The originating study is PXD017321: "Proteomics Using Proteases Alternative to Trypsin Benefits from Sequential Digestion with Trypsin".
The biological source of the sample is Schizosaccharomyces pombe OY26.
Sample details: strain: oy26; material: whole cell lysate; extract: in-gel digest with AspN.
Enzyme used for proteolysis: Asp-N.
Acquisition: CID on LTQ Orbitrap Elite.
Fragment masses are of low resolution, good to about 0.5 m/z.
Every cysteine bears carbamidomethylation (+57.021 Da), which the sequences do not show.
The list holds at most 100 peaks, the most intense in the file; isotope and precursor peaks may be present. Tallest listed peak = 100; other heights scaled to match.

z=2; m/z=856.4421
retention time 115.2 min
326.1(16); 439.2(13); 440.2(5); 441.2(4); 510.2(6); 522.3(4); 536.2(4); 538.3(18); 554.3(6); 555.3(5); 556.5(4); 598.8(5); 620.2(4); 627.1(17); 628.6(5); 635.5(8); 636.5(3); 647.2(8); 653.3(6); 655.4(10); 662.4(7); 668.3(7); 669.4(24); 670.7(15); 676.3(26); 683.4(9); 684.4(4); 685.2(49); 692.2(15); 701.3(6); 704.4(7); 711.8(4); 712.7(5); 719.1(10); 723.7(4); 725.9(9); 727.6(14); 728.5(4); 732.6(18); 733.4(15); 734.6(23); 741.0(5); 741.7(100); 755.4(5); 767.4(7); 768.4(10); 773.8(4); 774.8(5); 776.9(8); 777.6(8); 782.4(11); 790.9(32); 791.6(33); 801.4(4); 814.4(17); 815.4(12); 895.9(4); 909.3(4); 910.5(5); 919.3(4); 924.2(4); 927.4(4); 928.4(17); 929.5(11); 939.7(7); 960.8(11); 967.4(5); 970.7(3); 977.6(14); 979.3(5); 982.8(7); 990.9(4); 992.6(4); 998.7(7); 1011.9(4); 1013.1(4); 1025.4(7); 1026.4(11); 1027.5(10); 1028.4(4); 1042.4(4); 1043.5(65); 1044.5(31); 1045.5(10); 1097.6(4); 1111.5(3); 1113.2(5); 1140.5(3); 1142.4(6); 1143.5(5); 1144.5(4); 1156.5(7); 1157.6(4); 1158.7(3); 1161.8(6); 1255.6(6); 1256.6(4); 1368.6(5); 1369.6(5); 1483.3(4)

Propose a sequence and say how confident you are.
(+42.01)-MDKHFINDPEVLVL (confident)

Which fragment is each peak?
  669.4 y6
  701.3 b5
  814.4 b6
  928.4 b7
  1043.5 b8
  1140.5 b9
  1368.6 b11
  685.2 b11++
  741.7 b12++
  790.9 b13++
  326.1 y3-H2O
  536.2 b4-H2O
  683.4 b5-H2O
  910.5 b7-H2O
  1025.4 b8-H2O
  1026.4 b8-NH3
  929.5 b7 isotope
  1044.5 b8 isotope
  1369.6 b11 isotope

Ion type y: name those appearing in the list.
y6.

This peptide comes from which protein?
Dihydroxyacetone kinase 1 (dak1, O13902), residues 1 to 14.

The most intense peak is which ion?
What appears at m/z 741.7 is b12++, namely the first 12 residues (MDKHFINDPEVL), charge 2+.

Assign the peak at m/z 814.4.
The ion b6 accounts for m/z 814.4: the first 6 residues (MDKHFI), charge 1+.